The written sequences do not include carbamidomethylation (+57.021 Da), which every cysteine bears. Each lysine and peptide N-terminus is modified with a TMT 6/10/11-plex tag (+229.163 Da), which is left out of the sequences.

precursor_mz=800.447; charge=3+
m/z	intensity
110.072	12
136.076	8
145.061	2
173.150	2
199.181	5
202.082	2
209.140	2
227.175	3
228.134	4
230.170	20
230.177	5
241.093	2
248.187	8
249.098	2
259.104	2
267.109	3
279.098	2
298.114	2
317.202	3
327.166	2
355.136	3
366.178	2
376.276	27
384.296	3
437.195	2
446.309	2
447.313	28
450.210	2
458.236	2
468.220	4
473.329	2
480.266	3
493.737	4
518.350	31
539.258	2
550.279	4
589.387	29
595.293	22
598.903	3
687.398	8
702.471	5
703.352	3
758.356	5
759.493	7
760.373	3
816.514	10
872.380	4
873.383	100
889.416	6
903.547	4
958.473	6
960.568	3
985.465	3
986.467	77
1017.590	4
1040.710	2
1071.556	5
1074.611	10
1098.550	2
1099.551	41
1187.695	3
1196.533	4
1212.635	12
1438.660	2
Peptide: SYDYDLIIIGGGSGGLAAAK 0.99
PTMs: only the fixed ones
Elemental formula: C103[13C]8H177N23[15N]2O33
Explained intensity: 81%
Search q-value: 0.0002
Protein: Thioredoxin reductase 1, cytoplasmic (TXNRD1, Q16881)
Observed mass: 2398.319 Da
Residues the ladder does not order: none
Annotated peaks: [(873.383, "b5"), (986.467, "b6"), (1099.551, "b7"), (518.350, "y3"), (589.387, "y4"), (447.313, "y2"), (376.276, "y1"), (595.293, "b3"), (230.170, "cleaved tag"), (1212.635, "b8"), (1074.611, "y11"), (816.514, "y7"), (136.076, "immonium Y"), (759.493, "y6"), (958.473, "a6"), (702.471, "y5"), (199.181, "int(LI-CO)"), (758.356, "b4"), (1071.556, "a7"), (1017.590, "y10"), (903.547, "y8"), (228.134, "int(IGG)"), (960.568, "y9"), (317.202, "b1"), (1187.695, "y12"), (480.266, "b2"), (227.175, "int(LI)"), (279.098, "int(YD)"), (202.082, "int(GGS)"), (259.104, "int(GGGS)"), (145.061, "int(GS)")]

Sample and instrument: Material from Homo sapiens was analysed. Sample conditions: run type: fraction series; material: cells; fraction: 5. Enzyme used for proteolysis: trypsin. Fragmentation: HCD; instrument: Q Exactive HF.